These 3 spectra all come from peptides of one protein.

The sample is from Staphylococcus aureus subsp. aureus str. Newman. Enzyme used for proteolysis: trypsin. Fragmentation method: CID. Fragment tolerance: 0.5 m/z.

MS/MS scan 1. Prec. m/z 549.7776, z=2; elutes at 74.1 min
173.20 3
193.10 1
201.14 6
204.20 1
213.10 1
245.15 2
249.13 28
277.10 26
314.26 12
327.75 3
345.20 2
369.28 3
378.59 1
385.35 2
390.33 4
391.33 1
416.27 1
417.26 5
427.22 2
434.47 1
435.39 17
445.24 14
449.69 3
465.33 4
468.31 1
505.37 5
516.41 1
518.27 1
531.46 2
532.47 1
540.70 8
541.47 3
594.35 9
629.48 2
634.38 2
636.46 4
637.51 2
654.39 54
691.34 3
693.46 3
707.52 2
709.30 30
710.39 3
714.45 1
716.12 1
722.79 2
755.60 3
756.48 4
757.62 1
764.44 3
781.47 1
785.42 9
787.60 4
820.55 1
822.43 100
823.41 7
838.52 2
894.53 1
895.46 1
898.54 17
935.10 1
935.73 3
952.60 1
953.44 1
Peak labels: y4 465.33; y5 +E 594.35; y6 +D 709.30; y7 +L 822.43; b2 +YL 277.10; b3 +L 390.33; b4 +D 505.37; b5 +E 634.38; a2 249.13; y6 iso1 710.39; y7 iso1 823.41
Best candidate: YLLDEGFNK
ID confidence: 99%
Other candidates: nothing close

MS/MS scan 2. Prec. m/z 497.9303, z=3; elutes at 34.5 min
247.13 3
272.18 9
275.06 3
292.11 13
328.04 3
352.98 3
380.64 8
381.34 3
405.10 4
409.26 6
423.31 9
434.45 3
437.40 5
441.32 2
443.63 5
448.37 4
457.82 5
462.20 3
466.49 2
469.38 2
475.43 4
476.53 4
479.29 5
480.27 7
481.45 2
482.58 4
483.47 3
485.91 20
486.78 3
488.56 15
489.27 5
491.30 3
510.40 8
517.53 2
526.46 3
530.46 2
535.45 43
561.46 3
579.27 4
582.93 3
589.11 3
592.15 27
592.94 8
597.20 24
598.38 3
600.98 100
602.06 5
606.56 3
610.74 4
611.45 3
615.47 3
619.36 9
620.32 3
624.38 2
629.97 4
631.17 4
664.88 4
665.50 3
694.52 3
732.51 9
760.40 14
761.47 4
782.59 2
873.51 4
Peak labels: y2 +PR 272.18; y3 +H 409.26; y4 +T 510.40; y5 +S 597.20; y6 +Y 760.40; y6^2 380.64; y7 +I 873.51; y9^2 +PV 535.45; y10^2 +M 600.98; b2 +YK 292.11; b3 +M 423.31; b5 +PV 619.36; b6 +I 732.51; y5 iso1 598.38; b5 iso1 620.32; y6 iso1 761.47
Best candidate: YKMPVIYSTHPR
ID confidence: 99%
Other candidates: nothing close

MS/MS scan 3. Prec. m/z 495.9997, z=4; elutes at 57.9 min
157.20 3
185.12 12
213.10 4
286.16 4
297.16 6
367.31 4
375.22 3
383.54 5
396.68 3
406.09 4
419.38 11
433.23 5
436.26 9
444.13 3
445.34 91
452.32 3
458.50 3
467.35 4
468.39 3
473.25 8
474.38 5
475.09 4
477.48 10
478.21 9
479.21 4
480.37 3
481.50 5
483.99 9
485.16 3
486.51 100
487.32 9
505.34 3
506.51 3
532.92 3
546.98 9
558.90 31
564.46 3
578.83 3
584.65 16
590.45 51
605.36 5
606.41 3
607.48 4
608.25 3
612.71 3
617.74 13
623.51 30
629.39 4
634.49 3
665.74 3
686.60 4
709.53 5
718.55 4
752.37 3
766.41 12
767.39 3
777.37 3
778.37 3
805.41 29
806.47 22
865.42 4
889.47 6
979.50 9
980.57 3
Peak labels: y5 629.39; y7 +PY 889.47; y7^2 445.34; y9^2 +NL 558.90; y12^2 +SDV 709.53; y12^3 473.25; y15^3 +DHV 590.45; y16^3 +V 623.51; b2 +IV 213.10; b5 +DHV 564.46; b7 +SD 766.41; b8 +V 865.42; b8^2 433.23; b9 +N 979.50; b10^2 +L 546.98; a2 185.12; y15-H2O^3 or y15-NH3^3 584.65; b7 iso1 767.39; b9 iso1 980.57
Best candidate: IVDHVSDVNLPYTEHSR
ID confidence: 99%
Other candidates: nothing close

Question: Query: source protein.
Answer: Capsular polysaccharide synthesis enzyme CapG (capG, A0A0H3K5M7).

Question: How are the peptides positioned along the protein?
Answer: IVDHVSDVNLPYTEHSR (136-152), YLLDEGFNK (154-162), YKMPVIYSTHPR (230-241).

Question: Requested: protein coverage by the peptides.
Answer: Sequence coverage: 38/374 residues, 10%.